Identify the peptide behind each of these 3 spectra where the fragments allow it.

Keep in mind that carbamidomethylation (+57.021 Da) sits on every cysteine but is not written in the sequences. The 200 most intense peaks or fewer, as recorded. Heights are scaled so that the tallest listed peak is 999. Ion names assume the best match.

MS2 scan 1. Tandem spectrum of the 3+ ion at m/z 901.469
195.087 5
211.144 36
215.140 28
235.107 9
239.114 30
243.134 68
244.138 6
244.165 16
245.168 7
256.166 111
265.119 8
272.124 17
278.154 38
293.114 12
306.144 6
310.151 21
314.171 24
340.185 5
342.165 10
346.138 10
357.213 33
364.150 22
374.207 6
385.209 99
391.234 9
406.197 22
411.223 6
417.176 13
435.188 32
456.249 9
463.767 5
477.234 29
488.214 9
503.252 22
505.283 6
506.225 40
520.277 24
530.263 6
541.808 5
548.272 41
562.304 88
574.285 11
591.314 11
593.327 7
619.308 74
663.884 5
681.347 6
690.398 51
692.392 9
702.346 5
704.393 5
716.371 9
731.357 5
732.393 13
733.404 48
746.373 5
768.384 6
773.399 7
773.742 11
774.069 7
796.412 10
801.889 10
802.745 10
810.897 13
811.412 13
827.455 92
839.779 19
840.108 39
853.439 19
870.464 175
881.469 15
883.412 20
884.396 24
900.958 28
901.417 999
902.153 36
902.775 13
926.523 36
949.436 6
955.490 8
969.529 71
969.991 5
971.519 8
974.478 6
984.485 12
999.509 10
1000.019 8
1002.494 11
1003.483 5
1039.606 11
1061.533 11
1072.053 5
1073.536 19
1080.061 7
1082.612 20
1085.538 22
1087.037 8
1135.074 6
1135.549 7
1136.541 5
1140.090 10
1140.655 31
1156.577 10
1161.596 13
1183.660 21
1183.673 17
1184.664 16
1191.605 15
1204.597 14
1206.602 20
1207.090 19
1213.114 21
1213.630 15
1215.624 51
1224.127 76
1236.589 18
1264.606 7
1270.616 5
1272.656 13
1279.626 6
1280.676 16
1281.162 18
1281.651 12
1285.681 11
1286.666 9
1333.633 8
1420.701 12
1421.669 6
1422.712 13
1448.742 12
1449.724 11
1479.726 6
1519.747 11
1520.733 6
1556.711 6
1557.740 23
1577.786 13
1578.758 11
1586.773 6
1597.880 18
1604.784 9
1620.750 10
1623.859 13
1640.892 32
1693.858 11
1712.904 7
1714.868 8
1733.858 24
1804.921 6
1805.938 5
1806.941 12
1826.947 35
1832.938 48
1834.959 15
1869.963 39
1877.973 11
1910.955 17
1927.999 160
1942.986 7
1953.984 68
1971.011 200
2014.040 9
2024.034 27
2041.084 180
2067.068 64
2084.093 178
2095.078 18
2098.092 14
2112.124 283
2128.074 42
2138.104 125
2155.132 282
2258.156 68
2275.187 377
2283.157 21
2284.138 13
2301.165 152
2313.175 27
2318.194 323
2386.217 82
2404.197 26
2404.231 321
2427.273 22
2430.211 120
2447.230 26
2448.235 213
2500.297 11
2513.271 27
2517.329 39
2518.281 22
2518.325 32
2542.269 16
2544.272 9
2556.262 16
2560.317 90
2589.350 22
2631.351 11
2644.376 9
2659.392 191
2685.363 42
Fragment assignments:
215.14: IT internal
235.11: YA internal
243.13: IE internal
244.14: IE internal M+1
256.17: b3
265.12: EY-CO internal
278.15: y2
293.11: EY internal
314.17: AIE internal
346.14: EYA-H2O internal
357.21: a4
364.15: EYA internal
385.21: b4
391.23: y3
406.20: IEY internal
477.23: AIEY internal
505.28: y4
520.28: a5
530.26: b5-H2O
541.81: y9^2
548.27: b5
562.30: y5
591.31: a6
619.31: b6
704.39: a7
716.37: y6-NH3
732.39: b7
733.40: y6
801.89: b15-H2O^2
810.90: b15^2
853.44: y7-NH3
870.46: y7
969.53: y8
1082.61: y9
1156.58: b21^2
1183.66: y10
1184.66: y10 M+1
1224.13: y21^2
1280.68: y22^2
1333.63: b12
1519.75: b14
1623.86: y14-NH3
1640.89: y14
1733.86: b16
1832.94: b17
1869.96: y16
1953.98: y17-NH3
1971.01: y17
2067.07: y18-NH3
2084.09: y18
2138.10: y19-NH3
2155.13: y19
2301.17: y20-NH3
2318.19: y20
2430.21: y21-NH3
2447.23: y21
2560.32: y22
2631.35: y23
Sequence: AAIEYAITNDRDSVTLVHK[Carbamyl]GNIMK
How sure: 0.90
PTMs: carbamylation on K19; Cleavages seen: 19 of 23

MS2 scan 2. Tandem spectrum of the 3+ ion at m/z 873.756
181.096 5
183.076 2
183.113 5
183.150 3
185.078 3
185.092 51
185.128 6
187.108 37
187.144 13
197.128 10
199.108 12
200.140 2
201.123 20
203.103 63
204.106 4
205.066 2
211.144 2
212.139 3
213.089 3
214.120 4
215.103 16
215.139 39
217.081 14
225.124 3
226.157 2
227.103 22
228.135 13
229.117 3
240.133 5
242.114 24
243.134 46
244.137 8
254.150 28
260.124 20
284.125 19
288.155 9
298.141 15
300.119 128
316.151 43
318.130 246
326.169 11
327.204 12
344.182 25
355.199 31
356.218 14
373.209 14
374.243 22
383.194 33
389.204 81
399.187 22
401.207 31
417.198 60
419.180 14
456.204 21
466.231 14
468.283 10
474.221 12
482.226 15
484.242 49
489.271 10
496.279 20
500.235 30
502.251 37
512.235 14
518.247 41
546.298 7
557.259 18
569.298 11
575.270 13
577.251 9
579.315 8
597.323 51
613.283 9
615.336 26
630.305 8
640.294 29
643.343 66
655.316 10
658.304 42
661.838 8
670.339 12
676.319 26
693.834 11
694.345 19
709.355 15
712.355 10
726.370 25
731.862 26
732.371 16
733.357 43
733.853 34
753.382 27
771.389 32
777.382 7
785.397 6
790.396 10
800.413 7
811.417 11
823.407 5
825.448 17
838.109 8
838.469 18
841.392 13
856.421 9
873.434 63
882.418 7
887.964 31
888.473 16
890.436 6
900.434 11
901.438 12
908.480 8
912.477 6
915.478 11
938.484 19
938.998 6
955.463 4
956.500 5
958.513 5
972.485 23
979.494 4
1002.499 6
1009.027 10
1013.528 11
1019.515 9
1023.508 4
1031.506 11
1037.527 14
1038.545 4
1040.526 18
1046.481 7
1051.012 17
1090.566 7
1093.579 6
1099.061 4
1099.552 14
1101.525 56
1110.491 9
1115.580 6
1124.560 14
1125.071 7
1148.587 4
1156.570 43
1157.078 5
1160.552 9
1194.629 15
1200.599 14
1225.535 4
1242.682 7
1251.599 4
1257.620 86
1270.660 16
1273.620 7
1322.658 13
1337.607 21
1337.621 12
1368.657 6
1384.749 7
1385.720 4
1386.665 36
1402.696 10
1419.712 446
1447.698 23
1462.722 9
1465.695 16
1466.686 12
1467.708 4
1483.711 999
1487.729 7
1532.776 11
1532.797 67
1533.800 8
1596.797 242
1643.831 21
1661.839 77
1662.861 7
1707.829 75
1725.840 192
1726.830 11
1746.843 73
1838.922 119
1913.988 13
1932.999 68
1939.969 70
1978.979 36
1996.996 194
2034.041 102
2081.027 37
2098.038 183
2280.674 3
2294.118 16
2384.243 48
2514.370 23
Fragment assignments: -
Sequence: unknown

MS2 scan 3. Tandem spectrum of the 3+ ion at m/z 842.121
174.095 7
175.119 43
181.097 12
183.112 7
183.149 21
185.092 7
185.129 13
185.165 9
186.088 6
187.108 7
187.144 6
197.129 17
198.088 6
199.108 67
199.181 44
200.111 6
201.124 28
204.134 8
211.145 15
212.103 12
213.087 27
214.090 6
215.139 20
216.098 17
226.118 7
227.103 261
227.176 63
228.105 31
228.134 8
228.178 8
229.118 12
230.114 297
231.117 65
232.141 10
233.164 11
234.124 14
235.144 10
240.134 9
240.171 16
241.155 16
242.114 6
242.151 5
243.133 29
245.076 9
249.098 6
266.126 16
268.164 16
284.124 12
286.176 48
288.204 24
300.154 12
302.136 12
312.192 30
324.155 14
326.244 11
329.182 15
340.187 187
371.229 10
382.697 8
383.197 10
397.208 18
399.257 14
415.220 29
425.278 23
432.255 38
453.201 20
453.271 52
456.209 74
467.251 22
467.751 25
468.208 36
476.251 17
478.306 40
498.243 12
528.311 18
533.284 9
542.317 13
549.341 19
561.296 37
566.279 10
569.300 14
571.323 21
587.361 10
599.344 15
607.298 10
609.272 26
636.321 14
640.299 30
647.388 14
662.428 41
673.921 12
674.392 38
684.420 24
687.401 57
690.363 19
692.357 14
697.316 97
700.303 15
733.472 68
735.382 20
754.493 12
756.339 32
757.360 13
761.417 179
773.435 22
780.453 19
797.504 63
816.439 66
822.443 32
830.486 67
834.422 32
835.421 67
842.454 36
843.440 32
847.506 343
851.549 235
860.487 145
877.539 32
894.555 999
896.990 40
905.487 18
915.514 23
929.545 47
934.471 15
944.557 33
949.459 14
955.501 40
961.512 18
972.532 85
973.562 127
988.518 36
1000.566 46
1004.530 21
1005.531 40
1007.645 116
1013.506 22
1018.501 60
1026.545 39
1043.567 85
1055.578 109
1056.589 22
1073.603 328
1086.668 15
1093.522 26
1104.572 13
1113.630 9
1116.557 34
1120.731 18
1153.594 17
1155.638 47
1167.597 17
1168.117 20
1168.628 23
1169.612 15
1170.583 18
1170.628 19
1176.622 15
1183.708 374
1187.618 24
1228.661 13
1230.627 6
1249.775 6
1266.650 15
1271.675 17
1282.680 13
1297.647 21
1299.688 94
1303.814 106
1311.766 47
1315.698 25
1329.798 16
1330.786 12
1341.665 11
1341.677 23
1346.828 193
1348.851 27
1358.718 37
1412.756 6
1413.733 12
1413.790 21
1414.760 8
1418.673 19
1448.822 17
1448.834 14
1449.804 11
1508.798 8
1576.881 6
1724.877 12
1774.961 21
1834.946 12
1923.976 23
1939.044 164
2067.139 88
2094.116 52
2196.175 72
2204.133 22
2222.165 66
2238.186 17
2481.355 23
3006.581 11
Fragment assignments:
175.12: y1
232.14: y2
268.16: b3-H2O
286.18: b3
326.24: LLV internal
329.18: y6-NH3^2
397.21: b4-H2O
415.22: b4
432.26: y4
561.30: y5
569.30: b5-NH3
607.30: b10^2
647.39: y12-H2O^2
674.39: y6
761.42: y7
860.49: y8
961.51: y17-NH3^2
973.56: y9
1055.58: y18^2
1168.12: y20-NH3^2
1168.63: y20-NH3^2 M+1
1183.71: y11
1311.77: y12
1341.67: b11
1448.82: y13
1576.88: y14
1774.96: y16-NH3
1939.04: y17
2222.17: y19-NH3
Sequence: TALEK[Carbamyl]FSQQHQPLLVSLESLGR
How sure: 0.90
PTMs: carbamylation on K5; Cleavages seen: 15 of 21; Source protein: Phosphate-specific transport system accessory protein PhoU (phoU, O32488); Residues: 112-133

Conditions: organism=Enterobacter cloacae. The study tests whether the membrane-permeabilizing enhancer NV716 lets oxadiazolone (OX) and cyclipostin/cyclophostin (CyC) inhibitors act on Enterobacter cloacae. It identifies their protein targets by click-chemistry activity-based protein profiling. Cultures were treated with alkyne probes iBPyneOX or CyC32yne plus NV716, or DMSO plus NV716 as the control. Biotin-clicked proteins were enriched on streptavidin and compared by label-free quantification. Enzyme used for proteolysis: trypsin. Mass spectrometer used: Q Exactive Plus. These are deconvoluted peaks, so an ion of higher charge, the precursor included, can appear at its 1+ m/z.